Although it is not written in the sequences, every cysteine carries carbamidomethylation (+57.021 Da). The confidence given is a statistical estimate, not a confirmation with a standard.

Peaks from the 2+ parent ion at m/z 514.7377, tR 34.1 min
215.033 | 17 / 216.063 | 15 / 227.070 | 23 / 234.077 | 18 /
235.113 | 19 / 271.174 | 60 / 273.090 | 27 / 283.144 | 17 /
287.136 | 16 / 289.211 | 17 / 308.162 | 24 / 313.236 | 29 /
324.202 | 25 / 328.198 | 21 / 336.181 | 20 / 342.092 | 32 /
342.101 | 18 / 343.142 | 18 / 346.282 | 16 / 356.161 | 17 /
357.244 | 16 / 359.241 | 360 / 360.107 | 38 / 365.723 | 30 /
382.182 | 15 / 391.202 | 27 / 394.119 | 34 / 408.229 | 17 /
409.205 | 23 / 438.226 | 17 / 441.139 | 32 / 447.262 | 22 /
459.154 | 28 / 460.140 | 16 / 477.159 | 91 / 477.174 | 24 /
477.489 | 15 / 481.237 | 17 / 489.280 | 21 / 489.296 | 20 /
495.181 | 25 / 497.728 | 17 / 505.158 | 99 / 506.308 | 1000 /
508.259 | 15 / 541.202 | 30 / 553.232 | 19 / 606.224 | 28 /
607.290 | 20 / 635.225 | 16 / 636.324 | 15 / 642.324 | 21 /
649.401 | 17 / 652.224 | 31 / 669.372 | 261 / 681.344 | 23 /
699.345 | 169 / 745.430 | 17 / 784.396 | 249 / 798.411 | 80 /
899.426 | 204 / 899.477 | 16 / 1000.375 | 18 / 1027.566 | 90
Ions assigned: y3 +ALR at 359.24 | y4 +F at 506.31 | y5 +Y at 669.37 | y6 +D at 784.40 | y7 +D at 899.43 | b3 +EDD at 360.11 | y2-NH3 at 271.17 | y4-NH3 at 489.28 | b3-H2O at 342.09 | b4-H2O at 505.16 | b5-H2O at 652.22
Peptide candidates:
  EDDYFALR - firm
Elemental formula: C46H65N11O16
Theoretical neutral mass: 1027.4611 Da
Precursor mass error: -0.2 ppm
Explained intensity: 62%
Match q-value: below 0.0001
Order not shown by the fragments: A6-R8

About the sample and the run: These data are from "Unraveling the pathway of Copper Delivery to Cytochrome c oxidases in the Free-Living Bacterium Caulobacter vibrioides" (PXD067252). The sample was prepared from Caulobacter vibrioides NA1000. Sample conditions: strain: NA1000; material: whole cells. Enzyme: trypsin. Acquisition was done on timsTOF Pro.